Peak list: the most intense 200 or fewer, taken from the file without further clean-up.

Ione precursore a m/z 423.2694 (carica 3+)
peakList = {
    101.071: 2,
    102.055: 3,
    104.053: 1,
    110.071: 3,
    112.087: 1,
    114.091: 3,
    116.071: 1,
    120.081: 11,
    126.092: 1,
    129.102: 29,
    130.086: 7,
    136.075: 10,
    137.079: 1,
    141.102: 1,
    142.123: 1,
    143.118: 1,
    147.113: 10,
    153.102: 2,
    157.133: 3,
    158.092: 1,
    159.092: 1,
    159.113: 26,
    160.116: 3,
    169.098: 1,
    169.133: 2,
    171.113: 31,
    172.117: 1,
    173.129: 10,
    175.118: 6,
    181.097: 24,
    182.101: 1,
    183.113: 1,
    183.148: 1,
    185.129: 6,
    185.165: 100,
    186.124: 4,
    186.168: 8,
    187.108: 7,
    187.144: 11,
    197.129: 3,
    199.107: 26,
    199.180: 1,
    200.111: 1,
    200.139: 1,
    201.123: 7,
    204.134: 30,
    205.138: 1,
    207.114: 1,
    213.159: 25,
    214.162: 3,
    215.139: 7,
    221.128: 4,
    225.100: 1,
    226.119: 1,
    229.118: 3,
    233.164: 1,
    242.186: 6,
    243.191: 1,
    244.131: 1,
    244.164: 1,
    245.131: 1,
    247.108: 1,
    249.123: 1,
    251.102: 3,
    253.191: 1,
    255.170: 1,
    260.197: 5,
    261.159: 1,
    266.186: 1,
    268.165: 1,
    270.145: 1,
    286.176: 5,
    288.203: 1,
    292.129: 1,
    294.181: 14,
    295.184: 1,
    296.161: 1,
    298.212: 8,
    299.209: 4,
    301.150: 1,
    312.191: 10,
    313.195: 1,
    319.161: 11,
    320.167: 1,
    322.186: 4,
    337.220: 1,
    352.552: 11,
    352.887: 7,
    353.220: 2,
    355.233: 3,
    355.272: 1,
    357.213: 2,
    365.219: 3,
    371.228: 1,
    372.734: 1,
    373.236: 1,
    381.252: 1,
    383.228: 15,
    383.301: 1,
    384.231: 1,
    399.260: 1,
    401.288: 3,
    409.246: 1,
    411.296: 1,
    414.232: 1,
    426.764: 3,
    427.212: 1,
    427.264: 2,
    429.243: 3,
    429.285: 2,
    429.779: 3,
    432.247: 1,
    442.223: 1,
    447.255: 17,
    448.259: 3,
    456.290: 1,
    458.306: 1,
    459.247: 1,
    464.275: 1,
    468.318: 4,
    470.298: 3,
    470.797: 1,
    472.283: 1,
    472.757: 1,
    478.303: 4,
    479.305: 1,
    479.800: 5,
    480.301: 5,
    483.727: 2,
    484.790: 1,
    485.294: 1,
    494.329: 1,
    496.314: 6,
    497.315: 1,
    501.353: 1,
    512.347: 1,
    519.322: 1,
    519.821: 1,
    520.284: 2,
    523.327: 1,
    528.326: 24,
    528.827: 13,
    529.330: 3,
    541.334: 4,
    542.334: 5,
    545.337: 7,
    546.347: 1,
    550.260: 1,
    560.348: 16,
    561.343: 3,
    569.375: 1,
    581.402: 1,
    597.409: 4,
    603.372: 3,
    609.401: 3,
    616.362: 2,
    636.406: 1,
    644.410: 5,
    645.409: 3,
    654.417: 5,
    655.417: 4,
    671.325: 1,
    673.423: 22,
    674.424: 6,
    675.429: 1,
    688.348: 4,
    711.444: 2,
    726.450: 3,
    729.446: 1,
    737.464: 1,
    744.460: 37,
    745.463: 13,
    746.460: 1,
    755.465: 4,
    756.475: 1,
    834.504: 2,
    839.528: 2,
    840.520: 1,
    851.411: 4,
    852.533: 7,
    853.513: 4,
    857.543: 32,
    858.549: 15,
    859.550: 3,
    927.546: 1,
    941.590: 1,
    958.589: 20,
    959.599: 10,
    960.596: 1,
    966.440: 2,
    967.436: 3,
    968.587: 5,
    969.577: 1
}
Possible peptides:
#1 VIPTLALLKDGK 99%
Modified residues: none
Molecular formula: C59H106N14O16
Calculated mass: 1266.7911 Da
Explained intensity: 70%
Protein: Thioredoxin domain-containing protein 9 (TXNDC9, O14530)
Organism: Homo sapiens
Measured neutral mass: 1266.786 Da
Residues the ladder does not order: V1-I2
Peak assignments: 185.165 a2, 744.460 y7, 857.543 y8, 171.113 internal PT-CO, 204.134 y2, 129.102 y1-H2O, 199.107 internal PT, 213.159 b2, 528.326 y10^2, 181.097 internal PT-H2O, 673.423 y6, 958.589 y9, 447.255 y4, 383.228 internal PTLA, 858.549 y8 iso1, 294.181 internal IPT-H2O, 528.827 y10^2 iso1, 745.463 y7 iso1, 352.552 y10^3, 187.144 internal TL-CO, 319.161 y3, 147.113 y1, 959.599 y9 iso1, 312.191 internal IPT, 186.168 a2 iso1, 298.212 internal LAL, 352.887 y10^3 iso1, 215.139 internal TL, 130.086 y1-NH3, 187.108 y2-NH3, 496.314 internal PTLAL, 674.424 y6 iso1, 185.129 internal LA, 242.186 internal LK, 286.176 internal TLA, 542.334 y5-H2O, 479.800 y9^2, 480.301 y9^2 iso1, 186.124 y2-H2O, 197.129 internal TL-H2O, 448.259 y4 iso1, 429.243 y4-H2O, 859.550 y8 iso2, 214.162 b2 iso1, 529.330 y10^2 iso2, 157.133 internal LA-CO, 726.450 y7-H2O, 470.298 internal LLKD, 839.528 y8-H2O, 357.213 internal LKD, 353.220 y10^3 iso2, 301.150 y3-H2O, 519.821 y10-H2O^2 iso1, 399.260 internal TLAL, 411.296 internal LALL, 200.111 internal PT iso1, 372.734 y7^2, 182.101 internal PT-H2O iso1, 519.322 y10-H2O^2, 320.167 y3 iso1, 244.131 internal KD, 840.520 y8-NH3, 384.231 internal PTLA iso1, 295.184 internal IPT-H2O iso1, 268.165 internal TLA-H2O, 746.460 y7 iso2, 205.138 y2 iso1, 497.315 internal PTLAL iso1, 373.236 y7^2 iso1, 313.195 internal IPT iso1, 355.272 internal LLK, 414.232 internal LKDG, 675.429 y6 iso2, 243.191 internal LK iso1, 172.117 internal PT-CO iso1, 960.596 y9 iso2

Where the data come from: This one is from Homo sapiens. Recorded for this sample: material: cell line; strain: PEO4. Protease: trypsin. The fragmentation method was HCD.